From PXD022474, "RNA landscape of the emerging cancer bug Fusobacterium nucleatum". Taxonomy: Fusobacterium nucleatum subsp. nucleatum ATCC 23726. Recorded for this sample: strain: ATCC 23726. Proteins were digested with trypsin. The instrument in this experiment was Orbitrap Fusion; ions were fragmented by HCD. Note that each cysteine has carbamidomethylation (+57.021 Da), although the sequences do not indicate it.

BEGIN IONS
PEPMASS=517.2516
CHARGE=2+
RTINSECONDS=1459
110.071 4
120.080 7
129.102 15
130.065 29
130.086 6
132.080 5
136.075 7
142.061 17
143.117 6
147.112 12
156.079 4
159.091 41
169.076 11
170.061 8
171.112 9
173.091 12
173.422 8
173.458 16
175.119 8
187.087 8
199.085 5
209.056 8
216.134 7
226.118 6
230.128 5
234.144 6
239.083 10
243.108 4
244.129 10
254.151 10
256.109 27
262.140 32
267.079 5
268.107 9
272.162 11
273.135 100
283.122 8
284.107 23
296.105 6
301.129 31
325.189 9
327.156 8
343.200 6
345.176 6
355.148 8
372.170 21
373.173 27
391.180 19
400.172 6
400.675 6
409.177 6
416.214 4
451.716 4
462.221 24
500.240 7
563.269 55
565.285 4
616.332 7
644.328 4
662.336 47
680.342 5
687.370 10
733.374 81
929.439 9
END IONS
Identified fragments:
147.112,y1
262.140,y2
391.180,y3
462.221,y4
563.269,y5
662.336,y6
733.374,y7
301.129,b2
372.170,b3
129.102,y1-H2O
130.086,y1-NH3
244.129,y2-H2O
373.173,y3-H2O
644.328,y6-H2O
451.716,y8-NH3²⁺
283.122,b2-H2O
284.107,b2-NH3
273.135,a2
143.117,internal AV-CO
171.112,internal AV
173.091,internal TA
254.151,internal AVT-H2O
272.162,internal AVT
343.200,internal AVTA
159.091,Imm-W
Leading candidate: NWAVTAES[+27.9949]K
Confidence: very likely, 90%
Molecular formula: C45H68N12O16
Monoisotopic mass: 1032.4876 Da
Precursor mass error: +1.0 ppm
Backbone bonds with an ion: 7 of 8
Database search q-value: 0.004
Taxon: Fusobacterium nucleatum
Observed mass: 1032.489 Da